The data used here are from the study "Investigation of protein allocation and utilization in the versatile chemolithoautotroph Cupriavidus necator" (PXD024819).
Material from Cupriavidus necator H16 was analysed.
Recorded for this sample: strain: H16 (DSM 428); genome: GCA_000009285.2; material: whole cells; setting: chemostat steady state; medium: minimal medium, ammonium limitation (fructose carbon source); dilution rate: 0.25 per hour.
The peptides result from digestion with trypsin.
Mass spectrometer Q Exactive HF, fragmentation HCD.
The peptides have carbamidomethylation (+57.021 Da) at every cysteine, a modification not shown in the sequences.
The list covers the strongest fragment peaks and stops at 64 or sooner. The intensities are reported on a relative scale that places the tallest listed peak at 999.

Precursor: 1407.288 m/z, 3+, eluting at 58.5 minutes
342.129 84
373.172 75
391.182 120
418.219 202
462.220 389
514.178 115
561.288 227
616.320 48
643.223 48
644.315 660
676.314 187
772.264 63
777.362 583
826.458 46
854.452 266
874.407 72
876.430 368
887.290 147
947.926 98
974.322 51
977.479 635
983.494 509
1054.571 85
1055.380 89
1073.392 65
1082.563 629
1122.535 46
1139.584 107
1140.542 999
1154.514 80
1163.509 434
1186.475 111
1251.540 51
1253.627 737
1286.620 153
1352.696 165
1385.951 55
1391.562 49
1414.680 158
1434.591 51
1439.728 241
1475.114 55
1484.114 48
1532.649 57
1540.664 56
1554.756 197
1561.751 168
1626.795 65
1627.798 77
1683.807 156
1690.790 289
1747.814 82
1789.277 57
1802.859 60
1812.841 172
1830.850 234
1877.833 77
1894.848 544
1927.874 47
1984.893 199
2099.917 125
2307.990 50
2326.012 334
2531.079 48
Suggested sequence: NRFPEPLEVGM[Oxidation]QFEGM[Oxidation]PEDGDEEDSVIYTVTDVAEDK - 99%
Modifications: oxidation on M11 and oxidation on M16
Bond coverage: 29 of 36
Observed mass: 4218.842 Da
Ion assignments:
342.129 84 internal-PED
373.172 75 y3-H2O+
391.182 120 y3+
418.219 202 b3+
462.220 389 y4+
514.178 115 internal-PEDGD
561.288 227 y5+
616.320 48 a5+
643.223 48 internal-PEDGDE
644.315 660 b5+
676.314 187 y6+
772.264 63 ?
777.362 583 y7+
826.458 46 a7+
854.452 266 b7+
874.407 72 b15++
876.430 368 y8+
887.290 147 ?
947.926 98 b16++
974.322 51 ?
977.479 635 y9+
983.494 509 b8+
1054.571 85 a9+
1055.380 89 ?
1073.392 65 ?
1082.563 629 b9+
1122.535 46 ?
1139.584 107 b10+
1140.542 999 y10+
1154.514 80 y21-H2O++
1163.509 434 y21++
1186.475 111 ?
1251.540 51 ?
1253.627 737 y11+
1286.620 153 b11+
1352.696 165 y12+
1385.951 55 precursor-CH4SO+++
1391.562 49 ?
1414.680 158 b12+
1434.591 51 b25++
1439.728 241 y13+
1475.114 55 b26-H2O++
1484.114 48 b26++
1532.649 57 ?
1540.664 56 b27++
1554.756 197 y14+
1561.751 168 b13+
1626.795 65 b14-CH4SO+
1627.798 77 b14-CH4SO+ isotope
1683.807 156 y15+
1690.790 289 b14+
1747.814 82 b15+
1789.277 57 ?
1802.859 60 ?
1812.841 172 y16+
1830.850 234 b16-CH4SO+
1877.833 77 b16-NH3+
1894.848 544 b16+
1927.874 47 y17+
1984.893 199 y18+
2099.917 125 y19+
2307.990 50 y21-H2O+
2326.012 334 y21+
2531.079 48 ?